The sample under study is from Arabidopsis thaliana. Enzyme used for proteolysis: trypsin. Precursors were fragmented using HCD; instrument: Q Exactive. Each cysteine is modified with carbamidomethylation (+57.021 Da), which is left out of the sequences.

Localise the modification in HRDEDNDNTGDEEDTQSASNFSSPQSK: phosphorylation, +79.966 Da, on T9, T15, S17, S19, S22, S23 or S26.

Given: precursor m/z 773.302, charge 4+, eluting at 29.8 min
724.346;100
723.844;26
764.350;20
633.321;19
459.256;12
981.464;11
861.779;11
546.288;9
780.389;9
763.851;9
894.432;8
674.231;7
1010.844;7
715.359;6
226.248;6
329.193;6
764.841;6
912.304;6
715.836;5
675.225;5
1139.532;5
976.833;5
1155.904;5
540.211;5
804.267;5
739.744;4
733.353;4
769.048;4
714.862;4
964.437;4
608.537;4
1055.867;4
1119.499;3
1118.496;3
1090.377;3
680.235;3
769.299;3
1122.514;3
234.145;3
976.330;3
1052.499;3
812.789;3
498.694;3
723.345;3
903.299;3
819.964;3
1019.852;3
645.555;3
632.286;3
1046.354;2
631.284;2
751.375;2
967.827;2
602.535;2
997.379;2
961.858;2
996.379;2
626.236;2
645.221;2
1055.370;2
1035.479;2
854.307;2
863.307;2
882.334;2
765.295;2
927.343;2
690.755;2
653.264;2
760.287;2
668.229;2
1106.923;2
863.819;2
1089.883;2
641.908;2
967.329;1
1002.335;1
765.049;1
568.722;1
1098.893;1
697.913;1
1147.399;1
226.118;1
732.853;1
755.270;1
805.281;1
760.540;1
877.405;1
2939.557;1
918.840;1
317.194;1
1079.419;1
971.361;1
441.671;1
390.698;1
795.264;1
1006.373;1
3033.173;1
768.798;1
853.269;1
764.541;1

The modification is assigned to T9: HRDEDNDNT[Phospho]GDEEDTQSASNFSSPQSK. It is T9, and not T15, that fits b11^2+ at 675.225, b13^2+ at 804.267 and b14^2+ at 861.779. Ion(s) b11^2+ at 675.225, b14^2+ at 861.779 and b15^2+ at 912.304: match for T9, no match for S17. Agreement with b14^2+ at 861.779, b15^2+ at 912.304 and y9 at 981.464 is found for T9 but not for S19.

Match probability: 99%
Assigned peaks:
- 226.12: internal PQ
- 234.15: y2
- 390.70: y7^2+
- 441.67: b7^2+
- 459.26: y4
- 498.69: b8^2+
- 540.21: b9-H3PO4^2+
- 546.29: y5
- 568.72: b10-H3PO4^2+
- 608.54: b15^3+
- 626.24: b11-H3PO4^2+
- 633.32: y6
- 653.26: b5
- 675.23: b11^2+
- 680.24: b17^3+
- 690.76: b12-H3PO4^2+
- 739.74: b12^2+
- 768.80: parent-H2O^4+
- 769.05: parent-NH3^4+
- 769.30: parent-NH3^4+ iso1
- 780.39: y7
- 795.26: b13-H2O^2+
- 804.27: b13^2+
- 812.79: b14-H3PO4^2+
- 819.96: b21^3+
- 853.27: b14-NH3^2+
- 861.78: b14^2+
- 863.31: b15-H3PO4^2+
- 877.41: y8-NH3
- 882.33: b7
- 894.43: y8
- 903.30: b15-H2O^2+
- 912.30: b15^2+
- 927.34: b16-H3PO4^2+
- 964.44: y9-NH3
- 967.33: b16-H2O^2+
- 967.83: b16-NH3^2+
- 976.33: b16^2+
- 976.83: b16^2+ iso1
- 981.46: y9
- 996.38: b8
- 997.38: b8 iso1
- 1006.37: b18-H3PO4^2+
- 1010.84: b17-H2O^2+
- 1019.85: b17^2+
- 1035.48: y10-NH3
- 1046.35: b18-H2O^2+
- 1052.50: y10
- 1055.37: b18^2+
- 1055.87: b18^2+ iso1
- 1079.42: b9-H3PO4
- 1089.88: b19-H2O^2+
- 1090.38: b19-NH3^2+
- 1098.89: b19^2+
- 1106.92: b20-H3PO4^2+
- 1122.51: y11-NH3
- 1139.53: y11
- 1147.40: b20-NH3^2+
- 1155.90: b20^2+